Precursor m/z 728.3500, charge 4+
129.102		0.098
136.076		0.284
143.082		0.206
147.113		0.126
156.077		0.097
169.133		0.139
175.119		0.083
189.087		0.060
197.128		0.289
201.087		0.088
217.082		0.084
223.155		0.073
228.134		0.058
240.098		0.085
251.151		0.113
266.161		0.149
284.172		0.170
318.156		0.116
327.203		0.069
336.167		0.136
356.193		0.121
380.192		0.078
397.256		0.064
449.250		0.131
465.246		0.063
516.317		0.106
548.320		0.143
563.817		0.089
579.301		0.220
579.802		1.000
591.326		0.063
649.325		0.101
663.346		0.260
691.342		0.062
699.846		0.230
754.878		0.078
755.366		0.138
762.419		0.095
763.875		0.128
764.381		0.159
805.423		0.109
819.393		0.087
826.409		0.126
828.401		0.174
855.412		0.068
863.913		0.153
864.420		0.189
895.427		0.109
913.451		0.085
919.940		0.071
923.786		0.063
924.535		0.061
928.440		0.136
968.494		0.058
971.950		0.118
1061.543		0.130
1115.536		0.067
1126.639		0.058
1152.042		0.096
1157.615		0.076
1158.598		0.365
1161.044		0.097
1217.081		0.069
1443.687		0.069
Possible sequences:
- [+43.0058]-VPTHIVDYSEAEQTDEELREEIHK, 99%
Molecular formula: C124H192N34O47
Error: +1.0 ppm
Explained intensity: 50%
Cleavages seen: 15 of 23
Protein: Mitochondrial Rho GTPase 2 (RHOT2, Q8IXI1)
Species: Homo sapiens
Measured neutral mass: 2909.371 Da
Peaks accounted for:
129.102: y1-H2O
136.076: immonium Y
143.082: b1
147.113: y1
266.161: y2-H2O
284.172: y2
318.156: internal PTH-H2O
336.167: internal PTH
380.192: internal EIH
397.256: y3
449.250: internal PTHI
465.246: internal HIVD
548.320: internal PTHIV
591.326: b5
649.325: y10++
663.346: internal PTHIVD
691.342: y11-NH3++
699.846: y11++
754.878: y12-H2O++
755.366: y12-NH3++
763.875: y12++
764.381: y12++ iso1
805.423: b7
819.393: y13-H2O++
828.401: y13++
855.412: y14-NH3++
863.913: y14++
864.420: y14++ iso1
924.535: y7
928.440: y15++
968.494: b8
971.950: y16++
1217.081: y20++

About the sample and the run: Sample species: Homo sapiens. Conditions of this sample: clinical group: histologically normal; time: adult; material: monocytes; extract: basic reversed-phase peptide fractionation; method: basic reversed-phase fractionation, LTQ Orbitrap Elite; fraction: 24. The enzyme used for digestion was trypsin. How were the ions fragmented? By HCD.